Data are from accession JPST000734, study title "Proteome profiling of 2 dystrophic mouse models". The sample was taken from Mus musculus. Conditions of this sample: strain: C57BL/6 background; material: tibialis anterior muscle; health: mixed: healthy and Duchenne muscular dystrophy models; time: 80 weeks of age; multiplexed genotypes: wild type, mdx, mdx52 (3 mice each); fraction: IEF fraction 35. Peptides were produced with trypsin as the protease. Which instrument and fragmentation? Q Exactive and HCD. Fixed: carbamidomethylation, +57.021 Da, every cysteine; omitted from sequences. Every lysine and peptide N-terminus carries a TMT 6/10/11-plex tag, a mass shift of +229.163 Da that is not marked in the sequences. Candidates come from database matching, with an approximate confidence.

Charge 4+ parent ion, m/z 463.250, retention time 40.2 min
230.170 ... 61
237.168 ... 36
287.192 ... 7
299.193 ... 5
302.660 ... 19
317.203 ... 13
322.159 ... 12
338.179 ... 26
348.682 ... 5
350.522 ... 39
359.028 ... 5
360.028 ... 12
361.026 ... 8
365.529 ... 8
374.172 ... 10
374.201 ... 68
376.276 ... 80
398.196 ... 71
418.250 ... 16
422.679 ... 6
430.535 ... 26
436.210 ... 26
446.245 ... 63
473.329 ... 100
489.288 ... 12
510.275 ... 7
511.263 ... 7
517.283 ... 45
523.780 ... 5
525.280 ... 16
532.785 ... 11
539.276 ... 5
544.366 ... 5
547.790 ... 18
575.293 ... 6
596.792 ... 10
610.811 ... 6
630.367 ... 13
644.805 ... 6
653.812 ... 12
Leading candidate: SEALAGAPLDNAPK + a calcium ion in place of two protons (+37.947 Da) (site open) (90%)
Source protein: Large ribosomal subunit protein bL12m (Mrpl12, Q9DB15); Protein positions: 46-59
Identified fragments:
230.170 ... 61 [tag ion]
237.168 ... 36 [y2++]
287.192 ... 7 [none]
299.193 ... 5 [none]
302.660 ... 19 [none]
317.203 ... 13 [b1]
322.159 ... 12 [none]
338.179 ... 26 [none]
348.682 ... 5 [none]
350.522 ... 39 [none]
359.028 ... 5 [none]
360.028 ... 12 [none]
361.026 ... 8 [none]
365.529 ... 8 [none]
374.172 ... 10 [none]
374.201 ... 68 [none]
376.276 ... 80 [y1]
398.196 ... 71 [none]
418.250 ... 16 [a2]
422.679 ... 6 [none]
430.535 ... 26 [none]
436.210 ... 26 [none]
446.245 ... 63 [b2]
473.329 ... 100 [y2]
489.288 ... 12 [a3]
510.275 ... 7 [none]
511.263 ... 7 [y7++]
517.283 ... 45 [b3]
523.780 ... 5 [none]
525.280 ... 16 [none]
532.785 ... 11 [none]
539.276 ... 5 [none]
544.366 ... 5 [y3]
547.790 ... 18 [none]
575.293 ... 6 [y9++]
596.792 ... 10 [none]
610.811 ... 6 [y10++]
630.367 ... 13 [b4]
644.805 ... 6 [none]
653.812 ... 12 [none]